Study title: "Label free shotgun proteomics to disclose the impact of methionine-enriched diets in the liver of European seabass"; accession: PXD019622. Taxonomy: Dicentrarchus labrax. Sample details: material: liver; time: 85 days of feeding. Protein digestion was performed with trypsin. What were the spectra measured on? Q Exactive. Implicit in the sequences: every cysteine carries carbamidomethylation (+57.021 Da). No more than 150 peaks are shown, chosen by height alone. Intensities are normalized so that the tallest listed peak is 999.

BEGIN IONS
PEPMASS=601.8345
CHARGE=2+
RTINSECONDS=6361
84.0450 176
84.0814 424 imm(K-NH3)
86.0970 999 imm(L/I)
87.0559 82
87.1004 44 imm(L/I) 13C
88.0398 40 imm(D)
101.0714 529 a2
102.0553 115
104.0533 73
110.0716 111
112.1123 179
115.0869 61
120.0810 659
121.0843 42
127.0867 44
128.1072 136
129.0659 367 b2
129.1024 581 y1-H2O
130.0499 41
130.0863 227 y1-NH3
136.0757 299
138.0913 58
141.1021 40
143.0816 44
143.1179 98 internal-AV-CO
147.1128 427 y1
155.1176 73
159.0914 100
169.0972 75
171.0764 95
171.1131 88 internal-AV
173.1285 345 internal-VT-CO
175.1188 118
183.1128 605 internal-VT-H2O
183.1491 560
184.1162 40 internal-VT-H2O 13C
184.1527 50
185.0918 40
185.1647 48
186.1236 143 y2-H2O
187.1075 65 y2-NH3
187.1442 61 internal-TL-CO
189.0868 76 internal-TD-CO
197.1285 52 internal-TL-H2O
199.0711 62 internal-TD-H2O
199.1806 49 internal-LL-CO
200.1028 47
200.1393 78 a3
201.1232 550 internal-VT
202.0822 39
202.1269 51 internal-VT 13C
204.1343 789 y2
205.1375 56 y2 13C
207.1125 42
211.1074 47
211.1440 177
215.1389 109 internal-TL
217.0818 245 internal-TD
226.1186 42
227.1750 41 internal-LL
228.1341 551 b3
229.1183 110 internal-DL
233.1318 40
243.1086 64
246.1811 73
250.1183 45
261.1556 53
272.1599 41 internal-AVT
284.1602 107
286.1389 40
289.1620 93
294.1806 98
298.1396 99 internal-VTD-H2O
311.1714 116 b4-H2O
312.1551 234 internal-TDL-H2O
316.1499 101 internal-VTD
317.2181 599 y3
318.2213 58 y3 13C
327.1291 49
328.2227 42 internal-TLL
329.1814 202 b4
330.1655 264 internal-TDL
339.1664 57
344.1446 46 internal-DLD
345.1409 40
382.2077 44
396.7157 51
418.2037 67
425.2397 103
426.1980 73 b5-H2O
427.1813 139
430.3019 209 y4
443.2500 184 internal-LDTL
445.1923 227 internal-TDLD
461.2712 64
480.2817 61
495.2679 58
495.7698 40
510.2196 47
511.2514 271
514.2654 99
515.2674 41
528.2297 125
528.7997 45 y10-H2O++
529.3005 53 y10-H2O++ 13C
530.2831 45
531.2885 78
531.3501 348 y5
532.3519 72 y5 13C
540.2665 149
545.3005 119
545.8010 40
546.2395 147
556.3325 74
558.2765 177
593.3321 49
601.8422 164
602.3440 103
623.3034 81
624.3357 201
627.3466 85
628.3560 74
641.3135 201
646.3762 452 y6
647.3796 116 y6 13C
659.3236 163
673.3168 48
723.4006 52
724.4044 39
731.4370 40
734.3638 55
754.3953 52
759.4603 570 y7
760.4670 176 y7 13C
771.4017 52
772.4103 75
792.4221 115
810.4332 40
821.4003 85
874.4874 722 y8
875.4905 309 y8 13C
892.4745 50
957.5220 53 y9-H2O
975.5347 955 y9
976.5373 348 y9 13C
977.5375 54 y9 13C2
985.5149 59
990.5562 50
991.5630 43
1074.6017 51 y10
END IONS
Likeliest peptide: GAVTDLDTLLGK
How sure: confident, 99%
Modified residues: none | Chemical formula: C52H91N13O19 | Calculated mass: 1201.6554 Da | Precursor mass error: -0.8 ppm | Intensity explained: 63% | Measured neutral mass: 1201.654 Da | Stretches of unproven order: G1-A2